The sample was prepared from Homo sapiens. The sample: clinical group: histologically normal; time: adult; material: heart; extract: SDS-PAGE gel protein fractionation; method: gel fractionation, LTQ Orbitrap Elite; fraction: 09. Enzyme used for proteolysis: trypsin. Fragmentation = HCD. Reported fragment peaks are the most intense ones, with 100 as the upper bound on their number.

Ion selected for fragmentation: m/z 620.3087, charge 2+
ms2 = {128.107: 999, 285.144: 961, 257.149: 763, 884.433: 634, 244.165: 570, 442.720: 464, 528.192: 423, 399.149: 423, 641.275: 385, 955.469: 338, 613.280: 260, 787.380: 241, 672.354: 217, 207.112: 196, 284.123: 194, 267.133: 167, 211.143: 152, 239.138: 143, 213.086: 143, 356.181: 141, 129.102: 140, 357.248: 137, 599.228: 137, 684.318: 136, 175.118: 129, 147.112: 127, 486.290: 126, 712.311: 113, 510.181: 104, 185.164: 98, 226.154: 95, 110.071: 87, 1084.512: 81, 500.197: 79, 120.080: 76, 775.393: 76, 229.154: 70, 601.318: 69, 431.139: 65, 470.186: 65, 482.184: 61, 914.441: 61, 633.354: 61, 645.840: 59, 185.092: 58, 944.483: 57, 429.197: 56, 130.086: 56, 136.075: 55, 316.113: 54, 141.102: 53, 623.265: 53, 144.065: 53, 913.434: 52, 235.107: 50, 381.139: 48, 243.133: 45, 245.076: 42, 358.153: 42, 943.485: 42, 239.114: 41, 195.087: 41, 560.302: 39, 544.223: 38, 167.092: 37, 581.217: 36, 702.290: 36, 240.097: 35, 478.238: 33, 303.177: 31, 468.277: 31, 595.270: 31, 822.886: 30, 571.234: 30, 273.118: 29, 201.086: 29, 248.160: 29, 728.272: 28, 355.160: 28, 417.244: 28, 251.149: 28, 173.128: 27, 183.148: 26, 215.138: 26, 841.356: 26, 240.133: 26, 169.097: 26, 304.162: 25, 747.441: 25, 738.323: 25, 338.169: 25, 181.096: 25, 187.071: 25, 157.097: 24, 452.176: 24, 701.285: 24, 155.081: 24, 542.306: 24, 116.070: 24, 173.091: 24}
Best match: (+42.01)-LEAPDADELPK [99%]
Mods: acetylation on the N-terminus | Elemental formula: C54H86N12O21 | Theoretical neutral mass: 1238.6030 Da | Precursor mass error: -0.2 ppm | Explained intensity: 72% | Neutral mass: 1238.603 Da | Residues the ladder does not order: none
Identified fragments: a1 at 128.11, y1-H2O at 129.10, y1-NH3 at 130.09, internal AP-CO at 141.10, y1 at 147.11, internal AP at 169.10, internal EA-CO at 173.09, internal LP-CO at 183.15, internal PD-CO at 185.09, internal DA at 187.07, internal EA at 201.09, internal LP at 211.14, internal PD at 213.09, internal EL-CO at 215.14, y2-H2O at 226.15, internal EL at 243.13, y2 at 244.17, internal DE at 245.08, a2 at 257.15, b2-H2O at 267.13, internal APD at 284.12, b2 at 285.14, internal ADE at 316.11, b3-H2O at 338.17, internal APDA at 355.16, b3 at 356.18, y3 at 357.25, internal PDAD at 399.15, internal ADEL at 429.20, internal DADE at 431.14, y8++ at 442.72, y4-H2O at 468.28, y9++ at 478.24, y4 at 486.29, internal PDADE at 528.19, y5 at 601.32, internal PDADEL at 641.28, y6 at 672.35, y7 at 787.38, y8 at 884.43, y9 at 955.47, y10 at 1084.51